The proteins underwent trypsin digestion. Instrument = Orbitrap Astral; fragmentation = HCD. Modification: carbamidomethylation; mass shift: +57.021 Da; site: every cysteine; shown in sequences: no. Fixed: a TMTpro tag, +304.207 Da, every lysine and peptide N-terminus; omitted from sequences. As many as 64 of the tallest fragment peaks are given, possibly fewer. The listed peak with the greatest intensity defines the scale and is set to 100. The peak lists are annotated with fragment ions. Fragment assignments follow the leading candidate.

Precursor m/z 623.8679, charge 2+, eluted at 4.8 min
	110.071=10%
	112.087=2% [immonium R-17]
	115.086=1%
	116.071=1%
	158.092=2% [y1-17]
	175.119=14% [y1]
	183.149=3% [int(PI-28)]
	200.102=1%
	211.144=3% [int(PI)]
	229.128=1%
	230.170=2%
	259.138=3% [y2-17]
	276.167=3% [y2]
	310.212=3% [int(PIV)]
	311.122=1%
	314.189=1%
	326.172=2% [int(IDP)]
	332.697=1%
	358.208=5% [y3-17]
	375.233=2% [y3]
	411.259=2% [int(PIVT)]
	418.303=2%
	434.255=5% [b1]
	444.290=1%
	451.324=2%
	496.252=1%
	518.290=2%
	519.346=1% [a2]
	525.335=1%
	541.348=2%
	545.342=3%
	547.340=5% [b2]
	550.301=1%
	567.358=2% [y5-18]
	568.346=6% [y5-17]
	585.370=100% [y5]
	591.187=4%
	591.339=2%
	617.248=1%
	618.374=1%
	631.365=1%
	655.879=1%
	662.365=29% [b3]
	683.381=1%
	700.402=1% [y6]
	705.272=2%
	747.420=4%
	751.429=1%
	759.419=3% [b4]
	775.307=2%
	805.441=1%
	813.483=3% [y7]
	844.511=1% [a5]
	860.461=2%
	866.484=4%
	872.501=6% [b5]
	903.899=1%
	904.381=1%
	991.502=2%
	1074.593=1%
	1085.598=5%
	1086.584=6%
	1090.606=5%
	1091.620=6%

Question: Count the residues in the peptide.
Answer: Peptide length = 8 residues.

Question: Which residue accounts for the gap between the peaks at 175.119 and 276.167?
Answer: A difference of 101.048 is observed; it matches threonine (T), residue mass 101.048.

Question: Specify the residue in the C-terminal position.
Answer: Arginine [R].

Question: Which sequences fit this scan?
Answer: EIDPIVTR
Posterior probability: 90%
Other possibilities: ELDPIVTR (prob. 10%)

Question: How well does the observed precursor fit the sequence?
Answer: The error is -3.3 ppm relative to the theoretical m/z of 623.8699.